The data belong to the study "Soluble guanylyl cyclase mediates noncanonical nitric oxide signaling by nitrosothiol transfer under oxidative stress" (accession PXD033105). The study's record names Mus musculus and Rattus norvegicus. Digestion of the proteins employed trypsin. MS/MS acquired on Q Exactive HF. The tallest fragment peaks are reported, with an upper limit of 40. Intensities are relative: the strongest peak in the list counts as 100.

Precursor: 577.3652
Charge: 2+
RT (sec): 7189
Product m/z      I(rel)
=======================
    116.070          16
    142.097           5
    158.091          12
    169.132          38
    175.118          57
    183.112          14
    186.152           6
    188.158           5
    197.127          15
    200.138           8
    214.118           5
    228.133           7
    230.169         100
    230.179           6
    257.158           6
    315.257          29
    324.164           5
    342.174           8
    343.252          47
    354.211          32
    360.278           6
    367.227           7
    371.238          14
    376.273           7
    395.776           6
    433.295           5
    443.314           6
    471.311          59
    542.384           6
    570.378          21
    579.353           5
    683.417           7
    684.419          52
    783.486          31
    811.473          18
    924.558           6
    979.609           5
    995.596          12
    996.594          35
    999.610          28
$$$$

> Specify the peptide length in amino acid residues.
Residue count: 8.

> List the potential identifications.
(tmt)-LQVNVPVR
Chance of being right: 99%
Not ruled out: none in contention

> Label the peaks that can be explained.
158.091 [y1-NH3] | 169.132 [int. VP-CO] | 175.118 [y1] | 197.127 [int. VP] | 200.138 [int. QV-CO] | 214.118 [int. VN] | 228.133 [int. QV] | 230.169 [cleaved tag] | 257.158 [y2-NH3] | 315.257 [a1] | 342.174 [int. QVN] | 343.252 [b1] | 354.211 [y3-NH3] | 371.238 [y3] | 443.314 [a2] | 471.311 [b2] | 542.384 [a3] | 570.378 [b3] | 683.417 [y6] | 684.419 [b4] | 783.486 [b5] | 811.473 [y7] | 979.609 [b7]

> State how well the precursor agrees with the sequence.
We calculate m/z 577.3664, so the error is -2.0 ppm.

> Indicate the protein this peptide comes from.
Platelet-derived growth factor receptor beta (Pdgfrb, P05622, Mus musculus), residues 410 to 417; it is shared, with other genes numbering 3.

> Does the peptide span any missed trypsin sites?
None were missed.